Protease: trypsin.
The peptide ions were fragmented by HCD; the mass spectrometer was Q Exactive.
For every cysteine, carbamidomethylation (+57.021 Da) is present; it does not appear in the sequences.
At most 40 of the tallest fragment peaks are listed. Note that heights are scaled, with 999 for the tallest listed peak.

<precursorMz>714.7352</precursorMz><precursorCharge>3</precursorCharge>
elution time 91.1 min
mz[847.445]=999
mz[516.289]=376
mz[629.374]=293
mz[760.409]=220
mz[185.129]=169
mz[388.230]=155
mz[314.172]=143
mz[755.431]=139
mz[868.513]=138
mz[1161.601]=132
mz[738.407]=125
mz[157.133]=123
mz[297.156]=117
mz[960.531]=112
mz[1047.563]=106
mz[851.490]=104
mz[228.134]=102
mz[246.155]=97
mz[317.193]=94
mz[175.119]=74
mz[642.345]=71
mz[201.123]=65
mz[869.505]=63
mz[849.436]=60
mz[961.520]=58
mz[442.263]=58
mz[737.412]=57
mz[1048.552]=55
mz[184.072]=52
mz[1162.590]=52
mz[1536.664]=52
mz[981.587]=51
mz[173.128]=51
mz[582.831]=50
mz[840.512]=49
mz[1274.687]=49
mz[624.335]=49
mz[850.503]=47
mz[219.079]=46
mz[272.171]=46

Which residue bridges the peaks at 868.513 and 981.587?
The residue matching the gap of 113.074 is leucine or isoleucine (L/I), residue mass 113.084.

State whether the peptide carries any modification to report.
No, nothing to report.

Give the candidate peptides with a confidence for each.
LAELNTLILNSISMIQAAAR
How sure: 99%

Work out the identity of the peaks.
175.119 (y_1) | 246.155 (y_2) | 317.193 (y_3) | 388.230 (y_4) | 516.289 (y_5) | 629.374 (y_6) | 760.409 (y_7) | 847.445 (y_8) | 960.531 (y_9) | 1047.563 (y_10) | 1161.601 (y_11) | 1274.687 (y_12) | 185.129 (b_2) | 314.172 (b_3) | 642.345 (b_6) | 755.431 (b_7) | 868.513 (b_8) | 981.587 (b_9) | 624.335 (b_6-H2O) | 737.412 (b_7-H2O) | 738.407 (b_7-NH3) | 850.503 (b_8-H2O) | 851.490 (b_8-NH3) | 157.133 (a_2) | 840.512 (a_8) | 173.128 (int(SI-CO)) | 201.123 (int(SI)) | 219.079 (int(SM)) | 228.134 (int(LN)) | 442.263 (int(LNTL))

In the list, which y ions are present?
y1, y2, y3, y4, y5, y6, y7, y8, y9, y10, y11 and y12.